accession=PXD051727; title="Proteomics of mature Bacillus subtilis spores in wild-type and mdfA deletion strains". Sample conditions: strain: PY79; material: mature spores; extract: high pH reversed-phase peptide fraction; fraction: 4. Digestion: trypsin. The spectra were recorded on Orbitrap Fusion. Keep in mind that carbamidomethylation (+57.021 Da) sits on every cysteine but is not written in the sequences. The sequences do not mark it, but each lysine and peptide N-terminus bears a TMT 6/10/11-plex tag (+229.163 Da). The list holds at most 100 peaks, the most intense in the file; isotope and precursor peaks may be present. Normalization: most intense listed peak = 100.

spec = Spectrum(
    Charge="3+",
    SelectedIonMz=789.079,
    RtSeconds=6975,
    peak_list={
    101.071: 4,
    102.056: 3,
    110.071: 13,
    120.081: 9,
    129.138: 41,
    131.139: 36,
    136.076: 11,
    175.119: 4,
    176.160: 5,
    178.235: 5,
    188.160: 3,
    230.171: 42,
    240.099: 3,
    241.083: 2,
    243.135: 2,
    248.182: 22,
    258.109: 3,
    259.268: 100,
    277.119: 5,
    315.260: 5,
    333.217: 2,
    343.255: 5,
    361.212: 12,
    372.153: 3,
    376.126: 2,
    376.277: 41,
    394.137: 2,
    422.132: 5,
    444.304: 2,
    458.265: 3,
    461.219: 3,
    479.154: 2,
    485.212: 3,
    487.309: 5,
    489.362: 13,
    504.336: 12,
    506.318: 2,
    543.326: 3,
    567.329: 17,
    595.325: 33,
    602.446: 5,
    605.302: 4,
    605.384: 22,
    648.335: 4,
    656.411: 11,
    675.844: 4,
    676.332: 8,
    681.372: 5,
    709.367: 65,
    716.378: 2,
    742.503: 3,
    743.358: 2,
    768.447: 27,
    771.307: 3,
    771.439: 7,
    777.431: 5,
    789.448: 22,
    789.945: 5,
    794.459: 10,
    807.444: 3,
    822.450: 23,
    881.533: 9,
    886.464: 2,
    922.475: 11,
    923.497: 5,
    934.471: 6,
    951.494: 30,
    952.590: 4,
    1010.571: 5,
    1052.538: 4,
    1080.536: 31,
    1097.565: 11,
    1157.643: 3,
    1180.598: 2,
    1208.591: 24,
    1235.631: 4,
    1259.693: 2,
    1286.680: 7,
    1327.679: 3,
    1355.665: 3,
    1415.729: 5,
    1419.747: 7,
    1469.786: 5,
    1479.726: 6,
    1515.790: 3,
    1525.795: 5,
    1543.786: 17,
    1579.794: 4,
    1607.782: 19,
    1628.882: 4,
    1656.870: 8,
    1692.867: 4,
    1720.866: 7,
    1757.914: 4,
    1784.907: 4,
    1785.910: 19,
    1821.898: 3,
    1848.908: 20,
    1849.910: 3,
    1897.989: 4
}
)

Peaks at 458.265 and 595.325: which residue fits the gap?
The step is 137.060; histidine (H) has residue mass 137.059 and matches it.

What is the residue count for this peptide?
It has 15 residues.

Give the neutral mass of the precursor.
2364.215 Da, the result of (m/z minus 1.00728) times 3.

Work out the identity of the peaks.
b4 709.367; whole tag 230.171; reporter ion 129.138; y1 376.277; reporter ion 131.139; b3 595.325; b7 1080.536; b6 951.494; y4 768.447; b8 1208.591; b5 822.450; y3 605.384; a3 567.329; y10 1543.786; imm H 110.071; y2 504.336; b1 361.212; imm Y 136.076; a5 794.459; imm F 120.081; y5 881.533; y11 1656.870; b6-NH3 934.471; a6 923.497; int. FE 277.119; y2-NH3 487.309; a4 681.372; y6 1010.571; imm Q 101.071; a7 1052.538; b11-H2O 1579.794; b9 1355.665; y7 1157.643; b2 458.265; int. EQ 258.109; imm E 102.056; int. EQ-H2O 240.099; a1 333.217; a8 1180.598; int. LE 243.135

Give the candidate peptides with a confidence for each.
1. MPHNLEEQFEIYTQK, 99%

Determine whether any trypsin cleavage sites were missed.
The peptide contains none.

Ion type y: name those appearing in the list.
y1, y2, y3, y4, y5, y6, y7, y10 and y11.

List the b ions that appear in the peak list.
b1, b2, b3, b4, b5, b6, b7, b8 and b9.